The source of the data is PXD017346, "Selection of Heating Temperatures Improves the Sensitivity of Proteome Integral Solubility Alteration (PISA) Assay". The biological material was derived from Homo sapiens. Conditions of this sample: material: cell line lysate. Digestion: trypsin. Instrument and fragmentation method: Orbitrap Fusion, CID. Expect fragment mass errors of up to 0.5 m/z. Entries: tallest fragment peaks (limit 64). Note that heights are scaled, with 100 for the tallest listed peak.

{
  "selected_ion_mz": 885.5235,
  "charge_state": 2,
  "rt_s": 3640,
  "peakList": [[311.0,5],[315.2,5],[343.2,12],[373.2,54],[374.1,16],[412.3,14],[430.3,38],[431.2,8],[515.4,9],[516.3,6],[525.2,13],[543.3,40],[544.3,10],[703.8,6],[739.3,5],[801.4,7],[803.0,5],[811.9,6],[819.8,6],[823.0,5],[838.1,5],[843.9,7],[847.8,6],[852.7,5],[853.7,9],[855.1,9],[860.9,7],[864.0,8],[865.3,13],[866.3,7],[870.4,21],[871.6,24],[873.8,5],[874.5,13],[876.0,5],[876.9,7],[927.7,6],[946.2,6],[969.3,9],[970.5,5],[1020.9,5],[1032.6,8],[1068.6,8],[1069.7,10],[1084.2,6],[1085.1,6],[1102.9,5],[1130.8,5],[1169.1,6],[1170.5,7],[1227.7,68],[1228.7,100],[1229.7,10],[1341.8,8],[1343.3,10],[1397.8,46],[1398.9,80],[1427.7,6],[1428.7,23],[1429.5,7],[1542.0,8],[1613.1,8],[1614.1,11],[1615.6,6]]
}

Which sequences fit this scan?
- [+229.1629]-LSIPVMVVTLDPTR | firm

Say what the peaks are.
315.2 = a1, 343.2 = b1, 373.2 = y3, 374.1 = y3 isotope, 412.3 = b2-H2O, 430.3 = b2, 431.2 = b2 isotope, 515.4 = a3, 525.2 = b3-H2O, 543.3 = b3, 544.3 = b3 isotope, 801.4 = y7, 870.4 = b6, 1068.6 = b8, 1227.7 = y11, 1397.8 = b11, 1427.7 = y13

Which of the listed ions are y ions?
y3, y7, y11 and y13.

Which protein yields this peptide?
Membralin (TMEM259, Q4ZIN3), residues 230 to 243.

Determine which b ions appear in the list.
b1, b2, b3, b6, b8 and b11.

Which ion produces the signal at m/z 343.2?
You are looking at b1 at m/z 343.2, which corresponds to the first residue (L), charge 1+.